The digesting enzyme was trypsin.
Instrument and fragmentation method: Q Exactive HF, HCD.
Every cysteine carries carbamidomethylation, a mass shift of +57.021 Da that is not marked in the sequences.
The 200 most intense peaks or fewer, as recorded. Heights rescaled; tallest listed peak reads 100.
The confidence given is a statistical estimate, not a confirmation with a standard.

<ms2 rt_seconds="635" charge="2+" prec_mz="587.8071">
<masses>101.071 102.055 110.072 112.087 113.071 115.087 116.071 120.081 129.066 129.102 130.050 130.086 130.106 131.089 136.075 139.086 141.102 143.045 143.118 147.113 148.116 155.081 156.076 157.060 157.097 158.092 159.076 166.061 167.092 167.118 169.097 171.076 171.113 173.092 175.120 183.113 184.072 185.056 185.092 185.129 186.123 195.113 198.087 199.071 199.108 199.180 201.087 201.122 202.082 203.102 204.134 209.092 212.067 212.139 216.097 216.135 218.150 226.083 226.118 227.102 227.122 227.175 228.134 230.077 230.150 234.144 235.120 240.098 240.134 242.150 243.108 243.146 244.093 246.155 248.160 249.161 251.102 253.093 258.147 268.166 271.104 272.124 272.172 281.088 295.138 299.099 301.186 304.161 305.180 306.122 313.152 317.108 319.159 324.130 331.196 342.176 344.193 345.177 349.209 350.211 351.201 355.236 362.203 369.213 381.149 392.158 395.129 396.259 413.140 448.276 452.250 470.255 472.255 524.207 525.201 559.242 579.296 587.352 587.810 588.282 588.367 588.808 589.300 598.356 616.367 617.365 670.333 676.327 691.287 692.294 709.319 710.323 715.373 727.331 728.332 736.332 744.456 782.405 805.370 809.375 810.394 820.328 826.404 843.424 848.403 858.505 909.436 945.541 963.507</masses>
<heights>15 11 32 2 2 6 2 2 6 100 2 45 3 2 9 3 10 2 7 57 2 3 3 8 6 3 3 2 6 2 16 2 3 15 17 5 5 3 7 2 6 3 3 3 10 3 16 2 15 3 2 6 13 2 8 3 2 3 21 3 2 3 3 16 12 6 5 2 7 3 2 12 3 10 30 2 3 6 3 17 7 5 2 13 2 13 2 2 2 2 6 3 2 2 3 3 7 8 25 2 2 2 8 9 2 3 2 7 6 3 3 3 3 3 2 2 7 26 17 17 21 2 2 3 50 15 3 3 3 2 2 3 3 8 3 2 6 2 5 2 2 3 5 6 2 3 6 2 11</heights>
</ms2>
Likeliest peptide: [Formyl]-NSSNKPAVTTK
Match probability: 85%
Chemical formula: C48H83N15O19; Cleavages seen: 9 of 10
Fragment annotation:
- y1, 147.113
- y2, 248.160
- y3, 349.209
- y4, 448.276
- y6, 616.367
- y7, 744.456
- y8, 858.505
- y9, 945.541
- b1, 143.045
- b2, 230.077
- b3, 317.108
- b5, 559.242
- b7, 727.331
- b8, 826.404
- y1-H2O, 129.102
- y1-NH3, 130.086
- y2-H2O, 230.150
- y3-H2O, 331.196
- y6-H2O, 598.356
- b2-H2O, 212.067
- b3-H2O, 299.099
- b4-H2O, 413.140
- b7-H2O, 709.319
- b8-NH3, 809.375
- b9-H2O, 909.436
- a2, 202.082
- parent-NH3 2+, 579.296
- parent 2+, 587.810
- internal PAV, 268.166
- internal PAVT, 369.213
- internal KPAV, 396.259
- y1-H2O isotope, 130.106
- y1-NH3 isotope, 131.089
- y1 isotope, 148.116
- y2 isotope, 249.161
- y3 isotope, 350.211
- b7 isotope, 728.332